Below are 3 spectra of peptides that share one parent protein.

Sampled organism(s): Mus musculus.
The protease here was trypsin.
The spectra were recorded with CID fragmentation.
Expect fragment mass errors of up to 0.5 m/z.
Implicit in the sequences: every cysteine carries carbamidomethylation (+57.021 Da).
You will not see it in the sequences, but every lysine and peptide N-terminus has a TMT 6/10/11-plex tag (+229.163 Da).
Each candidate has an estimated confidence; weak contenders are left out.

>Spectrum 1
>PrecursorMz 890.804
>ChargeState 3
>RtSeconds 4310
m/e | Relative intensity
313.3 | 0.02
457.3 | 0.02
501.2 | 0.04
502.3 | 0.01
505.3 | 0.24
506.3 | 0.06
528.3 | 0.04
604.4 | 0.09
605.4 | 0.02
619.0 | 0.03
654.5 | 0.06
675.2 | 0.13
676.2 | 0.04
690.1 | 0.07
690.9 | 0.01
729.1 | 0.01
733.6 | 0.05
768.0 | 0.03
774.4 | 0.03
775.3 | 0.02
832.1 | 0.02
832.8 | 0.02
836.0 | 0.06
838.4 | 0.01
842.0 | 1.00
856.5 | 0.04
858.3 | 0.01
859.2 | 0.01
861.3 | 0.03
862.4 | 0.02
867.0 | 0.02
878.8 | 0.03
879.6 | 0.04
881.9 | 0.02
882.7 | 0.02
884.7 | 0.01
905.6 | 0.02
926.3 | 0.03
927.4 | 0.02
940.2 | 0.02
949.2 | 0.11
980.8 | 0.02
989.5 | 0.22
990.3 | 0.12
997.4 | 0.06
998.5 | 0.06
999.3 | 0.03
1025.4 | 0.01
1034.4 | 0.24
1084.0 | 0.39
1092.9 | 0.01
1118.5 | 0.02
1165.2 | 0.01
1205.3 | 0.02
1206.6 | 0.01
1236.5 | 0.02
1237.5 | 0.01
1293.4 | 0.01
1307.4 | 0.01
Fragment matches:
505.3,y2
604.4,y3
675.2,y4
774.4,y5
861.3,y6
989.5,y7
501.2,b3
926.3,b7
997.4,b8
619.0,b11²⁺
654.5,b12²⁺
690.1,b13²⁺
733.6,b14²⁺
949.2,b18²⁺
1034.4,b20²⁺
1084.0,b21²⁺
768.0,b15-H2O²⁺
502.3,b3 M+1
506.3,y2 M+1
605.4,y3 M+1
676.2,y4 M+1
775.3,y5 M+1
862.4,y6 M+1
927.4,b7 M+1
990.3,y7 M+1
Proposed peptide: AAEPQAEAPAAAASSEQSVAVKE
Estimated confidence: near certain, 99%

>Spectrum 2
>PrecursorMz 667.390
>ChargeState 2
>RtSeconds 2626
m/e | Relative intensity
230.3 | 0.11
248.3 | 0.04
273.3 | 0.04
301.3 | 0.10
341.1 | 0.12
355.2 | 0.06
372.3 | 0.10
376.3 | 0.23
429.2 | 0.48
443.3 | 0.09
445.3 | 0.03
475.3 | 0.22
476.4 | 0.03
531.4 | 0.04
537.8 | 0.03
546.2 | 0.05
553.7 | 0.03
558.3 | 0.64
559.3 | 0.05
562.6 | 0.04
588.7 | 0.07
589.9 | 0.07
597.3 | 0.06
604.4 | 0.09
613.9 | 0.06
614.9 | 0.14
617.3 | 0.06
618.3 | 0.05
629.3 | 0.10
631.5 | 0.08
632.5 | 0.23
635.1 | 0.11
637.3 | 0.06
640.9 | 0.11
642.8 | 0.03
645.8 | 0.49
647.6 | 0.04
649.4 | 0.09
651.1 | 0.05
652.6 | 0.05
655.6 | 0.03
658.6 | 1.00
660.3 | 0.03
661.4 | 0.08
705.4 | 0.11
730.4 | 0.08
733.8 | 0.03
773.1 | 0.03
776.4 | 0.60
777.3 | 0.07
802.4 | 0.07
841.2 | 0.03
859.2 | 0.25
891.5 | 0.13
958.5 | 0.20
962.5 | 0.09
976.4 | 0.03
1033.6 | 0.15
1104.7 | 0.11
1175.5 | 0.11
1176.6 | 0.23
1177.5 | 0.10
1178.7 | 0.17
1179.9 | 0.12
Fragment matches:
376.3,y1
475.3,y2
604.4,y3
705.4,y4
776.4,y5
891.5,y6
962.5,y7
1033.6,y8
301.3,b1
372.3,b2
443.3,b3
558.3,b4
629.3,b5
730.4,b6
859.2,b7
958.5,b8
273.3,a1
658.6,prec-H2O²⁺
476.4,y2 M+1
559.3,b4 M+1
777.3,y5 M+1
Proposed peptide: AAADATEVK
Estimated confidence: near certain, 99%

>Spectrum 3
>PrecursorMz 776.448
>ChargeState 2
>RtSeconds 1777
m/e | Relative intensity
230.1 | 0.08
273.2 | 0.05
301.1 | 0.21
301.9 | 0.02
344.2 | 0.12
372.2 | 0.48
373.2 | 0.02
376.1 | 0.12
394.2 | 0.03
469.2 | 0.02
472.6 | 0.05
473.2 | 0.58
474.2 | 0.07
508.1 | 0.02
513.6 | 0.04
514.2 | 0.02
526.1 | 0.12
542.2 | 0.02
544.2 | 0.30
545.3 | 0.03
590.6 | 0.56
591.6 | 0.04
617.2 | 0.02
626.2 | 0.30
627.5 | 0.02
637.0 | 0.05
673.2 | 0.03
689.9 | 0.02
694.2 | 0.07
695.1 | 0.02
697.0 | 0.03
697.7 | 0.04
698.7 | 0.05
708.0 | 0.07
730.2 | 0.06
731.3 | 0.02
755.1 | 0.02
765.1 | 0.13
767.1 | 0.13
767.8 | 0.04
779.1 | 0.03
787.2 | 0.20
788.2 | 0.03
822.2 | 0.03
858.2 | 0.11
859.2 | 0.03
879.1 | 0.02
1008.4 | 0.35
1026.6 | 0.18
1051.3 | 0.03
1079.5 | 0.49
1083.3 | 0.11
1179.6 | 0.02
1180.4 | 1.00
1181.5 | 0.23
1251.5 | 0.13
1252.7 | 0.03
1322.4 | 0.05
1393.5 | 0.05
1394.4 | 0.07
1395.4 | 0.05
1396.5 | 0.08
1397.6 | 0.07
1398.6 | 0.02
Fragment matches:
376.1,y1
473.2,y2
544.2,y3
673.2,y4
730.2,y5
787.2,y6
394.2,y6²⁺
858.2,y7
1026.6,y9
513.6,y9²⁺
1083.3,y10
1180.4,y11
590.6,y11²⁺
1251.5,y12
626.2,y12²⁺
301.1,b1
372.2,b2
469.2,b3
526.1,b4
694.2,b6
765.1,b7
822.2,b8
879.1,b9
1008.4,b10
1079.5,b11
508.1,b4-H2O
273.2,a1
344.2,a2
1051.3,a11
767.1,prec-H2O²⁺
373.2,b2 M+1
474.2,y2 M+1
545.3,y3 M+1
695.1,b6 M+1
731.3,y5 M+1
788.2,y6 M+1
859.2,y7 M+1
1181.5,y11 M+1
Proposed peptide: AAPGPAAGGEAPK
Estimated confidence: near certain, 99%

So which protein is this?
Brain acid soluble protein 1 (Basp1, Q91XV3).

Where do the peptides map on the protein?
AAADATEVK (44-52), AAPGPAAGGEAPK (111-123), AAEPQAEAPAAAASSEQSVAVKE (204-226).

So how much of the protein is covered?
45 of 226 residues; coverage 20%.